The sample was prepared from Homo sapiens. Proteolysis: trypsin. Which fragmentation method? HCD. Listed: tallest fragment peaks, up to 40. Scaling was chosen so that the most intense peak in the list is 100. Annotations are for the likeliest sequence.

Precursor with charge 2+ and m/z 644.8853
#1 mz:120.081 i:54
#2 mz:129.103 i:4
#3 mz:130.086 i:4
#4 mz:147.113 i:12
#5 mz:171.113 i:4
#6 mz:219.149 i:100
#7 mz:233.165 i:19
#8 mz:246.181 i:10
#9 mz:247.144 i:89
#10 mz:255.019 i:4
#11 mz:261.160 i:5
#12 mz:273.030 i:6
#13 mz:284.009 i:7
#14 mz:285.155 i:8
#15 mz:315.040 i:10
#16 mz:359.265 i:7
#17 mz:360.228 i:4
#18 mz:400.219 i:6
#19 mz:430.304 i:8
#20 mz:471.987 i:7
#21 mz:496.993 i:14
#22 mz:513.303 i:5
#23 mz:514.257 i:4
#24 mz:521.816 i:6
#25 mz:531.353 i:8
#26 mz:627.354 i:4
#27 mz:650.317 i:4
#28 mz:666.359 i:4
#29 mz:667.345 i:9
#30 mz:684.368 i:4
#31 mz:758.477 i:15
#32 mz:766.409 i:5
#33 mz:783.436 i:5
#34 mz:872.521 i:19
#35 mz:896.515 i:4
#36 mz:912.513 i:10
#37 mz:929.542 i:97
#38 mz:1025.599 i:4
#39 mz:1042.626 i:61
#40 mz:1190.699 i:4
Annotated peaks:
147.11  y(1) +K
246.18  y(2) +V
359.27  y(3) +L
430.30  y(4) +A
531.35  y(5) +T
758.48  y(7) +LN
872.52  y(8) +N
929.54  y(9) +G
1042.63  y(10) +I
521.82  y(10)(2+)
247.14  b(2) +VF
360.23  b(3) +I
129.10  y(1)-18
130.09  y(1)-17
912.51  y(9)-17
1025.60  y(10)-17
513.30  y(10)-17(2+)
627.35  b(6)-17
219.15  a(2)
171.11  IG internal
233.17  FI-28 internal
261.16  FI internal
285.16  IGN internal
400.22  LNTA internal
120.08  Imm-F
Assignment: VFIGNLNTALVK
Confidence in the match: 90%
Alternative assignments: VFIGNLNTAIVK, probability 5%
Leucine and isoleucine cannot be told apart here.
Explained intensity: 86% | Observed mass: 1287.756 Da